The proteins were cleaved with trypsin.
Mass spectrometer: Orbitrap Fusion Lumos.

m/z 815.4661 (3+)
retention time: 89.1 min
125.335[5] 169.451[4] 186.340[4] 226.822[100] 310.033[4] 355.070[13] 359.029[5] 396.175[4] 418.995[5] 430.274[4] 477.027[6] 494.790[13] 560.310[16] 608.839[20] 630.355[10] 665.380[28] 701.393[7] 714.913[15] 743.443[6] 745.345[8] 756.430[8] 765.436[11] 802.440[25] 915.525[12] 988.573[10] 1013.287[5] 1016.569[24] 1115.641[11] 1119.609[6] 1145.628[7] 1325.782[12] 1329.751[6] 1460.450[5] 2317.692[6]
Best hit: [+304.2071]-RLEGVEMPLVTLTAAEALAR
How sure: confident, 99%
Not ruled out: -
PTMs: a TMTpro tag on the N-terminus; Molecular formula: C101[13C]7H187N27[15N]2O32S; Calculated mass: 2443.3793 Da; Precursor error: -1.2 ppm; Matched intensity: 57%; Cleavages seen: 10 of 19; Neutral mass: 2443.376 Da
What each peak is:
- 665.380: b9++
- 802.440: y8
- 1016.569: y10
- 608.839: b8++
- 560.310: b7++
- 714.913: b10++
- 494.790: b6++
- 915.525: y9
- 1325.782: y13
- 1115.641: y11
- 765.436: b11++
- 988.573: b6
- 630.355: y6
- 756.430: b11-H2O++
- 701.393: y7
- 1329.751: b9
- 1119.609: b7
- 743.443: b4-NH3
- 430.274: y4